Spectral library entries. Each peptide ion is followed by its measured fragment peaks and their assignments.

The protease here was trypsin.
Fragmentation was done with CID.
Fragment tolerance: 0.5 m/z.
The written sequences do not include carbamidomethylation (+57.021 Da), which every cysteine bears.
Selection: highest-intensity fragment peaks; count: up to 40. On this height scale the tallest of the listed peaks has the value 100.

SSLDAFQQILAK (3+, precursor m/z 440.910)
(423.09,100)
(431.81,66)
(552.27,47) "b10^2"
(421.13,45)
(375.08,42) "b7^2"
(424.11,42)
(587.74,40) "b11^2"
(572.41,37) "y5"
(434.43,34)
(366.22,31) "b7-18^2"
(574.29,28)
(422.05,28)
(218.17,27) "y2"
(474.28,26) "b5"
(700.44,22) "y6"
(428.41,22)
(351.20,20) "y6^2"
(573.32,20)
(429.33,19)
(495.56,19)
(701.40,17)
(545.38,15)
(395.10,15)
(430.89,14)
(554.42,14) "y5-18"
(679.39,13)
(683.46,13)
(308.95,13)
(219.11,12)
(405.18,12)
(433.33,12)
(418.78,12)
(456.18,11) "b5-18"
(331.22,11) "y3"
(425.38,11)
(350.44,11)
(406.34,11)
(403.12,11) "b4"
(585.29,11)
(420.16,10)
Confidence in the match: 99%